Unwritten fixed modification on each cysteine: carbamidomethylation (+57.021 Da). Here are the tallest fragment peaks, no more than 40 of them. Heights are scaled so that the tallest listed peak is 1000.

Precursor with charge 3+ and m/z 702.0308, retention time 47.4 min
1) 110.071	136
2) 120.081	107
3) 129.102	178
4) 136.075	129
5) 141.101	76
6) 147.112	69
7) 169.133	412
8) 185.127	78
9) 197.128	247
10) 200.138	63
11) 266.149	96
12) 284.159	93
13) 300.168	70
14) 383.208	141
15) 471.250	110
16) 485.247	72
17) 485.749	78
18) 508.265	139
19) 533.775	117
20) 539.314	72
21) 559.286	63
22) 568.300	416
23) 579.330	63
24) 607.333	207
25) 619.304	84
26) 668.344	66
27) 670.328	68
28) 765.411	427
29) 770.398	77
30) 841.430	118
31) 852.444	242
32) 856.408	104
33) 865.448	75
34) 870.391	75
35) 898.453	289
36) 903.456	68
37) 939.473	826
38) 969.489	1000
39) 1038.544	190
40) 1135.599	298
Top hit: LWAHVYAGAPVSSPEYTKK, 99%
Mods: none
Molecular formula: C99H146N24O27
Precursor mass error: -4.0 ppm
Protein match: Ubiquitin-conjugating enzyme E2 K (UBE2K, P61086)
Residues: 147-165
Protein's organism: Homo sapiens
Precursor neutral mass: 2103.071 Da
Order not shown by the fragments: L1-W2, A3-H4, P14-E15, Y16-K18
Annotated peaks:
110.071 imm(H)
129.102 y1-18
136.075 imm(Y)
147.112 y1
169.133 int(PV-28)
197.128 int(PV)
266.149 int(PVS-18)
284.159 int(PVS)
300.168 b2
383.208 y6^2+
485.247 b9^2+
485.749 b9^2+ isotope
508.265 b4
533.775 b10^2+
539.314 y4
568.300 y10^2+
607.333 b5
619.304 int(PEYTK)
765.411 y6
770.398 b6
841.430 b7
852.444 y7
898.453 b8
939.473 y8
969.489 b9
1038.544 y9
1135.599 y10

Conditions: In terms of species, the sample is from Homo sapiens. Conditions of this sample: extract: whole proteome; method: triplex SILAC (light/medium/heavy), basic reversed-phase fractionation, Q Exactive; silac mix: light lenalidomide 1 uM, medium lenalidomide 10 uM, heavy DMSO; fraction: 22. The peptides result from digestion with trypsin. Ions fragmented via HCD.